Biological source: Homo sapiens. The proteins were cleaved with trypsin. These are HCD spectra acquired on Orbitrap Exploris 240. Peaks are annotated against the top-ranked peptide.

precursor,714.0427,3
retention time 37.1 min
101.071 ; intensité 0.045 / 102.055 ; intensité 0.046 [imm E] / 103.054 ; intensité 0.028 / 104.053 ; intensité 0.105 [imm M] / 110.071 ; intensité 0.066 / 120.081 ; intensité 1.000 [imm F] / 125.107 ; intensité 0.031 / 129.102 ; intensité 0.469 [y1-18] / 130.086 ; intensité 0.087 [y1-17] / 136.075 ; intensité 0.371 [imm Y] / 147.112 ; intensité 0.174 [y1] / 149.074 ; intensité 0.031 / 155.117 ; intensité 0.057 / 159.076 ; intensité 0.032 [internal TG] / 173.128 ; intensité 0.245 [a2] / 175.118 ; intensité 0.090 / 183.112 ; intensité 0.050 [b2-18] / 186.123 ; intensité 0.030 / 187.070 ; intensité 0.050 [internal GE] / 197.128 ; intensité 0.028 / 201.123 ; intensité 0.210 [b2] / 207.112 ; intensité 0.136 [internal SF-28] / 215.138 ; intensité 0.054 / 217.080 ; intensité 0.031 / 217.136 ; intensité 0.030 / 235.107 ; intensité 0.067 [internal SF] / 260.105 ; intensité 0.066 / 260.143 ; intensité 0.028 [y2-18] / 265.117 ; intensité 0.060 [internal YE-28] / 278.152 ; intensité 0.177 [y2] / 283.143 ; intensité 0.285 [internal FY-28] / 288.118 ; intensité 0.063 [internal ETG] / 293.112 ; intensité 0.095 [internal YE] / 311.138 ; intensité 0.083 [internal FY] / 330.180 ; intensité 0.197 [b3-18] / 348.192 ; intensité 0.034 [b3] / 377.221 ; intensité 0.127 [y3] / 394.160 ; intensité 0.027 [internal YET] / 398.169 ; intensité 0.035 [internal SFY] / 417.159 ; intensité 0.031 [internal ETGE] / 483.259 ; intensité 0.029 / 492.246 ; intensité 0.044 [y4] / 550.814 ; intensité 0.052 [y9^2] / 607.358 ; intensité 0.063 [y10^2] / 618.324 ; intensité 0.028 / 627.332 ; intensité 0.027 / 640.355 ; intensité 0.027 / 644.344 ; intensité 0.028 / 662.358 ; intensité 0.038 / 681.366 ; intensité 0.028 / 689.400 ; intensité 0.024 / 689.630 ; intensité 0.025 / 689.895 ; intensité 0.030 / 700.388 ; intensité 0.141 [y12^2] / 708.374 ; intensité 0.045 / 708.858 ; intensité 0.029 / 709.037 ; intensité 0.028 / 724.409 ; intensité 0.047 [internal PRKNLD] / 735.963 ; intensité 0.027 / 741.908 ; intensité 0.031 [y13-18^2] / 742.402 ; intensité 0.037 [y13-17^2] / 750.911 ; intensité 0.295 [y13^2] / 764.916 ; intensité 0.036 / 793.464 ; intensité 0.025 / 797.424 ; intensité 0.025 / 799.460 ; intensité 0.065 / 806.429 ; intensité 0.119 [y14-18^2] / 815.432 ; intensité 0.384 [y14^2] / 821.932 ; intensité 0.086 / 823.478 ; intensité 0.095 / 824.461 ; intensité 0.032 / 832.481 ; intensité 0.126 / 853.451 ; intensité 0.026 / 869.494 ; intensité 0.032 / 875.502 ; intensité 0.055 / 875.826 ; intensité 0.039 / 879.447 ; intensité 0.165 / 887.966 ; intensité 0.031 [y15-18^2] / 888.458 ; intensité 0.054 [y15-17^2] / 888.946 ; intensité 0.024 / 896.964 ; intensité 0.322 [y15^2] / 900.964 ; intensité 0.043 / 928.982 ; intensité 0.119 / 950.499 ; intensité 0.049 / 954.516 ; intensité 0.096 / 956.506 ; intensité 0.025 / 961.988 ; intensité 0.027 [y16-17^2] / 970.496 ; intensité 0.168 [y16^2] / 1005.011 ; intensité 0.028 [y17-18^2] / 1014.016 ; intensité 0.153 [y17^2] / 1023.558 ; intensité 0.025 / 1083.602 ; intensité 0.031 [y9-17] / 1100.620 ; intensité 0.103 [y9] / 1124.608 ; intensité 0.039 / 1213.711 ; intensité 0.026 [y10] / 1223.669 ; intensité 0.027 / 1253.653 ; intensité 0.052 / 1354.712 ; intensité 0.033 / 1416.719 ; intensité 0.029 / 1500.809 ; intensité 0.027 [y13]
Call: LSFYETGEIPRKNLDVMK
Conf.: almost certain
Modifications: none; Formula: C96H154N24O29S; Explained intensity: 73%; Order taken from the database: G7-E8, P10-L14